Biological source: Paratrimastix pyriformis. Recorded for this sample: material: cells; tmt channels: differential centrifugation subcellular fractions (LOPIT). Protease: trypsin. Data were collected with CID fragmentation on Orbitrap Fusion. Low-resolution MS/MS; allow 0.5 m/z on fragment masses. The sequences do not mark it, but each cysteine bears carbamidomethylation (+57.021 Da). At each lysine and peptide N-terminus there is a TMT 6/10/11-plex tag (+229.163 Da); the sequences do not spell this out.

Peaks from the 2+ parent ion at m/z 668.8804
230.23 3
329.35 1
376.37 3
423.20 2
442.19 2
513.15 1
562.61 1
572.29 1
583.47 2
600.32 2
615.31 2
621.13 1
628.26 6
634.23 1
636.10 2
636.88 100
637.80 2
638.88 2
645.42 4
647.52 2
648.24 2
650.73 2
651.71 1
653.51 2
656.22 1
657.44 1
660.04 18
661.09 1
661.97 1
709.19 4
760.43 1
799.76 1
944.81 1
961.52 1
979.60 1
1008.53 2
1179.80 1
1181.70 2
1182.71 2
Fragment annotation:
| m/z | ion |
|---|---|
| 376.37 | y1 |
| 628.26 | b4 |
| 660.04 | p-H2O++ |
| 709.19 | y4 |
Sequences that fit: {"VLADM[Oxidation]GEK": "99%"}
Modifications: oxidation on M5 | Chemical formula: C52[13C]8H103N11[15N]2O18S | Calculated monoisotopic mass: 1335.7474 Da | Precursor error: -0.8 ppm | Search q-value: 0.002 | Protein: RRM domain-containing protein (PAPYR_5114, A0ABQ8UIK3) | Location: 94-101 | Stretches of unproven order: V1-D4, M5-E7